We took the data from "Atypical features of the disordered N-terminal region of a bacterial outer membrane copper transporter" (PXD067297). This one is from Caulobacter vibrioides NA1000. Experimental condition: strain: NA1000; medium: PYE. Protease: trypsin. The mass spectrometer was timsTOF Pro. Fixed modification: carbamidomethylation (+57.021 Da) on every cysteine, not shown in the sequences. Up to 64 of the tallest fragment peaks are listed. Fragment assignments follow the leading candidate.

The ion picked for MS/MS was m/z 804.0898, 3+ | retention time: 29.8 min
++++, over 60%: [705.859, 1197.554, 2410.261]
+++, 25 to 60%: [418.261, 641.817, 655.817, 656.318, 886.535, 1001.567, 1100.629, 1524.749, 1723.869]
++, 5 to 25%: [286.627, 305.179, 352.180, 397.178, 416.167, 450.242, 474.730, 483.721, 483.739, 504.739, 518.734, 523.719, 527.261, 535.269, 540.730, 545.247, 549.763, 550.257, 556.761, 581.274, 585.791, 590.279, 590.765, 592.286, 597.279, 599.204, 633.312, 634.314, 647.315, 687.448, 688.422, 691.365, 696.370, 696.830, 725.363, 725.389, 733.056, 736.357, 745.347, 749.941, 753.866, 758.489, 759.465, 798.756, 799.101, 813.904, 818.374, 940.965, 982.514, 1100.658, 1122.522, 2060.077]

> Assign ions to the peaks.
y3: 305.18
y4: 418.26
y7: 687.45
y8: 758.49
y10: 886.54
y11: 1001.57
y12: 1100.63
y22: 2060.08
y23(3+): 733.06
b4: 450.24
b9(2+): 483.74
b10(2+): 527.26
b12: 1197.55
b13(2+): 655.82
b15: 1524.75
b9-H2O(2+): 474.73
b10-NH3(2+): 518.73
b11-H2O: 1122.52
b12-H2O(2+): 590.28
b12-NH3(2+): 590.77
b13-NH3(2+): 647.32
b14-NH3(2+): 696.83
b15-H2O(2+): 753.87
b17-NH3(2+): 818.37
precursor: 2410.26

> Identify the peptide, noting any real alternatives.
VNHVHHAGNSSGIVDGAAGVLIGTK (near certain)